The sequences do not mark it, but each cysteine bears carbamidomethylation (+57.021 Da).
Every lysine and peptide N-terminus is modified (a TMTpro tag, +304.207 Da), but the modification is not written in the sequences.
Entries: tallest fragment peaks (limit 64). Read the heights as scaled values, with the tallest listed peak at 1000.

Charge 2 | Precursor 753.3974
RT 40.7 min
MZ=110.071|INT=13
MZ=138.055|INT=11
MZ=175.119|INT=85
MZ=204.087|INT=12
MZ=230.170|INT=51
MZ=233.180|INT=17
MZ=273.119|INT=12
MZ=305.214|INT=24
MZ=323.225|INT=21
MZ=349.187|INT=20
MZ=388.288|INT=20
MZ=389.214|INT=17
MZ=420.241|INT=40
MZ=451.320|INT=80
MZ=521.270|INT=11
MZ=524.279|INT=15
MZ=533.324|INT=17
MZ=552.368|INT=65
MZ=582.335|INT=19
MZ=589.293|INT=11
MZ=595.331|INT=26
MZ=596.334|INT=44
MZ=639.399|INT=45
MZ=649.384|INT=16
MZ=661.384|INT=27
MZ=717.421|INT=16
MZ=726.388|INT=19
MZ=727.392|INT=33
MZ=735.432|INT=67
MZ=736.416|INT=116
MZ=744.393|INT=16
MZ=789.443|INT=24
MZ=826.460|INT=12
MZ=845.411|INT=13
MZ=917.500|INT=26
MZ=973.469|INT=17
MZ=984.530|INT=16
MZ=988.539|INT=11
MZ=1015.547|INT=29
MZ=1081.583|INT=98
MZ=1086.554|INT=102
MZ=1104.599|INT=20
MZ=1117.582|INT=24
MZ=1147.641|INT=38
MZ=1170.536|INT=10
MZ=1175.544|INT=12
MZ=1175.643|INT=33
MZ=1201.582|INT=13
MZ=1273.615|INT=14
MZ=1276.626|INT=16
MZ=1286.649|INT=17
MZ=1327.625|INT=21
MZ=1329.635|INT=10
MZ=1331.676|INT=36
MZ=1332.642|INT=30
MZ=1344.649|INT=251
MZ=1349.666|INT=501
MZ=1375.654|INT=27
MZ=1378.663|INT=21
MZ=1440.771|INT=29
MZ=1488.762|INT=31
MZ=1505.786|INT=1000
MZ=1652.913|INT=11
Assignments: y1 +R = 175.119, y3 +VD = 389.214, y5 +AE = 589.293, y7 +QQ = 845.411, y8 +Q = 973.469, y9 +L = 1086.554, b1 +D = 420.241, b2 +L = 533.324, b3 +Q = 661.384, b4 +Q = 789.443, b5 +Q = 917.500, b6 +A = 988.539, b7 +E = 1117.582, b9 +VD = 1331.676, y2-NH3 = 273.119, precursor-H2O 2+ = 744.393, precursor = 1505.786, tag ion = 305.214
Match: DLQQQAEVDR
Confidence in the match: strong
Elemental formula: C56[13C]7H105N17[15N]2O23
Monoisotopic mass: 1504.7806 Da
Precursor error: -0.3 ppm
Share of listed intensity explained: 43%
Bond coverage: 8 of 9
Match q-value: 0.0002
Precursor neutral mass: 1504.780 Da
Order not shown by the fragments: V8-D9

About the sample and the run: Derived from Rattus norvegicus. Sample details: material: hippocampus; time: young adult (8 weeks old at start); tmt mix: ethanol gavage and water gavage rats; fraction: 8. Proteolysis was carried out with trypsin. Spectra were acquired on Q Exactive HF.